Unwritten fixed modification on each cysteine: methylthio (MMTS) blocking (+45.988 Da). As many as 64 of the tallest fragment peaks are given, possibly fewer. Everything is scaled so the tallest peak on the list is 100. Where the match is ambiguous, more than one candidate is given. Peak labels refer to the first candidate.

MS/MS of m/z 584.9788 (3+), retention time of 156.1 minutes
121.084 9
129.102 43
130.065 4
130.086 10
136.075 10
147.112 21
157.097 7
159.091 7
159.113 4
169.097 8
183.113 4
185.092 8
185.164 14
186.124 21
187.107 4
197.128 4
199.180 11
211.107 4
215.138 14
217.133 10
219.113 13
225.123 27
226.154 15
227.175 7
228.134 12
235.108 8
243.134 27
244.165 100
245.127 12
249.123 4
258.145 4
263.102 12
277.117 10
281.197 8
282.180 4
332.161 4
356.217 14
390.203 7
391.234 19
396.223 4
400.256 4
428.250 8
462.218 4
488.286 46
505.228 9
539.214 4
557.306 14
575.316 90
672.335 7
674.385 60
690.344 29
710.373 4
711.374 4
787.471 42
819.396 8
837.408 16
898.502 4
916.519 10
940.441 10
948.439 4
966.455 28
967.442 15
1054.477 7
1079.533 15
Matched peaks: y1 = 147.112, y2 = 244.165, y3 = 391.234, y4 = 488.286, y6 = 674.385, y7 = 787.471, y8 = 916.519, b2 = 186.124, b4 = 428.250, b5 = 575.316, b6 = 690.344, b7 = 837.408, b8 = 966.455, b9 = 1079.533, y1-H2O = 129.102, y1-NH3 = 130.086, y2-H2O = 226.154, y8-H2O = 898.502, b2-NH3 = 169.097, b3-H2O = 281.197, b3-NH3 = 282.180, b5-H2O = 557.306, b6-H2O = 672.335, b7-H2O = 819.396, b8-H2O = 948.439, a4 = 400.256, int(SP-CO) = 157.097, int(VS-CO) = 159.113, int(SP) = 185.092, int(VS) = 187.107, int(LE-CO) = 215.138, int(PF-CO) = 217.133, int(LE-H2O) = 225.123, int(FD-CO) = 235.108, int(LE) = 243.134, int(PF) = 245.127, int(EF-CO) = 249.123, int(FD) = 263.102, int(EF) = 277.117, int(SPF) = 332.161, int(LEF) = 390.203, int(LEFD) = 505.228, int(EFDF) = 539.214
Interpretation: GKLEFDFELVSPFPK
Probability correct: 0.99
Formula: C85H125N17O23 | Calculated monoisotopic mass: 1751.9134 Da | Backbone bonds with an ion: 11 of 14 | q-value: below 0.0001 | Protein match: UBX domain-containing protein 2 (UBX2, Q04228) | Taxon: Saccharomyces cerevisiae | Measured neutral mass: 1751.915 Da | Residues the ladder does not order: G1-K2, L3-E4, V10-S11

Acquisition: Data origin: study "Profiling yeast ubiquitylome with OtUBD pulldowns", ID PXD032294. The sample under study is from Saccharomyces cerevisiae. Sample conditions: material: whole cell lysate, affinity pulldown eluate; medium: YPD; time: mid-exponential phase. The digestion used trypsin. The instrument was Q Exactive.